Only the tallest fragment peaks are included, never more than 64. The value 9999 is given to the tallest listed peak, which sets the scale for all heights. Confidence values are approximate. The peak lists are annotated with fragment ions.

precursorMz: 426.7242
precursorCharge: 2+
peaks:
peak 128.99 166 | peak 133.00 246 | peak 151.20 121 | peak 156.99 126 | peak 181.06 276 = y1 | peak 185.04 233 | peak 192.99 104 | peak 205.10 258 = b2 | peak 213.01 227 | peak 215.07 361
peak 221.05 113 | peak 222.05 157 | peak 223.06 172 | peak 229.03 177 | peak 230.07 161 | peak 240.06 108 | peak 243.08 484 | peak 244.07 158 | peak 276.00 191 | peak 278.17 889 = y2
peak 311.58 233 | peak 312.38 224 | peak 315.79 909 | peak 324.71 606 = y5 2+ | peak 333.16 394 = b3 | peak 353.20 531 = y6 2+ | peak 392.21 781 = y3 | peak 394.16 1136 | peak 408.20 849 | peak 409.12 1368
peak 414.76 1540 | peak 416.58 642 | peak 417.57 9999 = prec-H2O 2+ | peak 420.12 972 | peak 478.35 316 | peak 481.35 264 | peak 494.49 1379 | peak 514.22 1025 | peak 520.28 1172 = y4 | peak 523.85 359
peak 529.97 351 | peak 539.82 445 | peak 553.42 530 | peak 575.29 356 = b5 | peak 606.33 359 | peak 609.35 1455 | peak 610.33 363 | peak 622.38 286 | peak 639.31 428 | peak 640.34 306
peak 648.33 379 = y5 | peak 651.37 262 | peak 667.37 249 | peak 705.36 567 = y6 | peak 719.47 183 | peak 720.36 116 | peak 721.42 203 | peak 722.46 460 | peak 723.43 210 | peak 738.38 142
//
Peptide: FGQQNPR[Label:13C(6)] - secure
PTMs: a heavy SILAC label on R7
Formula: C30[13C]6H55N13O11
Calculated monoisotopic mass: 851.4345 Da
Mass error: -0.8 ppm
Explained intensity: 44%
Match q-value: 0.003
Protein: Zinc finger CCCH domain-containing protein 15 (ZC3H15, Q8WU90)
Residues: 52-58
Species: Homo sapiens
Observed mass: 851.434 Da

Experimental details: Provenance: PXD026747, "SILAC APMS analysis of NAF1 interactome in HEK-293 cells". Taxonomy: Homo sapiens. Affinity purification of GFP-tagged H/ACA RNP proteins (NAF1, NHP2, GAR1) from inducible HEK293 cells with SILAC labelling against control cells without the tagged protein. The aim is to map the interactome and the assembly intermediates of box H/ACA RNPs. Conditions of this sample: strain: Flp-In T-REx 293; material: cells; time: 3 h induction. The protease here was trypsin. The spectra were recorded on LTQ Orbitrap Elite. The fragment scans are low resolution (about ±0.5 m/z).